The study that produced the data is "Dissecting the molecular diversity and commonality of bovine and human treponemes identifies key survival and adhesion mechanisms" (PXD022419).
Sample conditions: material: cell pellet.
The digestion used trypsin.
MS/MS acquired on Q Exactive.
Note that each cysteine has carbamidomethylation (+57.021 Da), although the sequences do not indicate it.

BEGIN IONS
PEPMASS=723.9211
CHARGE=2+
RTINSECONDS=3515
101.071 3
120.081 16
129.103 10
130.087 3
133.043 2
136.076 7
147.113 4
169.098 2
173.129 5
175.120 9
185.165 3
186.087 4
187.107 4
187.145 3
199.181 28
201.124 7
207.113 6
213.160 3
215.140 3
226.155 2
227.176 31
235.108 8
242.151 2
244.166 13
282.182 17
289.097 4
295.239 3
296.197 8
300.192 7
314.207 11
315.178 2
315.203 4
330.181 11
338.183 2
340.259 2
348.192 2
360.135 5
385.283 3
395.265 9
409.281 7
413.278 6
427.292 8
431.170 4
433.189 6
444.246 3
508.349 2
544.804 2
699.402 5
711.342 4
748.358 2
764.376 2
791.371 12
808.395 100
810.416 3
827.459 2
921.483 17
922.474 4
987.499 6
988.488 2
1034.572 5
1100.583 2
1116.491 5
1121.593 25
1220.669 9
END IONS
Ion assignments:
- 175.120: y1 +R
- 338.183: y2 +Y
- 711.342: y6
- 808.395: y7 +P
- 921.483: y8 +I
- 1034.572: y9 +L
- 1121.593: y10 +S
- 1220.669: y11 +V
- 227.176: b2 +IL
- 413.278: b4 +VS
- 791.371: y7-17
- 395.265: b4-18
- 508.349: b5-18
- 199.181: a2
- 385.283: a4
- 169.098: internal-VS-18
- 173.129: internal-SL-28
- 185.165: internal-LV-28
- 187.107: internal-VS
- 201.124: internal-SL
- 213.160: internal-LV
- 282.182: internal-LVS-18
- 296.197: internal-SLI-18
- 300.192: internal-LVS
- 314.207: internal-SLI
- 136.076: immonium Y
Candidate sequences: {"ILVSLIPGTNTYR": "99%"}
Mods: none | Theoretical neutral mass: 1445.8242 Da | Matched intensity: 65% | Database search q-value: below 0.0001 | Neutral mass: 1445.828 Da | Residues whose order the peaks leave open: G8-T11